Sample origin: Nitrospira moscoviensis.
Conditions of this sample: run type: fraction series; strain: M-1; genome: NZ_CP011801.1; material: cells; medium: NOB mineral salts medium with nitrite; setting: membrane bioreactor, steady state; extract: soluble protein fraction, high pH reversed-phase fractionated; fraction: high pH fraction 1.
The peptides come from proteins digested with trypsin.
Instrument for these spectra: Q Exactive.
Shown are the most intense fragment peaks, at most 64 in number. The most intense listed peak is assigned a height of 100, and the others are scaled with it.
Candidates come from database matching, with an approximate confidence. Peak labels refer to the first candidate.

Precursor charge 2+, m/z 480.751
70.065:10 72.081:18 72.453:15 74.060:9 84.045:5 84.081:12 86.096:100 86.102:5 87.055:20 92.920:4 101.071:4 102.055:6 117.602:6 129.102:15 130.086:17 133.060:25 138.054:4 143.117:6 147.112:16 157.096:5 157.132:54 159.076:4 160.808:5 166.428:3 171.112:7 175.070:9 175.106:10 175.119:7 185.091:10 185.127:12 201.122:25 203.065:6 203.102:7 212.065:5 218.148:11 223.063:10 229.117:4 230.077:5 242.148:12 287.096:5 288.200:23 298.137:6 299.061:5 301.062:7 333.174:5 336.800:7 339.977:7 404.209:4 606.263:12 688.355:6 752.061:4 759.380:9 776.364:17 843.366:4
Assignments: y1 147.112; y2 218.148; y3 333.174; y4 404.209; y6 606.263; y8 776.364; b2 185.127; b3 242.148; y1-H2O 129.102; y1-NH3 130.086; y2-NH3 201.122; a2 157.132; LG-CO internal 143.117; LG internal 171.112; SD-CO internal 175.070; SD internal 203.065; immonium K-NH3 84.081; immonium L/I 86.096
Peptide candidates:
1. ALGLSDADAK (confident, 99%)
Molecular formula: C40H69N11O16 | Explained intensity: 54% | Bonds covered: 7 of 9 | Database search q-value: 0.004 | Precursor neutral mass: 959.487 Da | Stretches of unproven order: A1-L2, S5-D6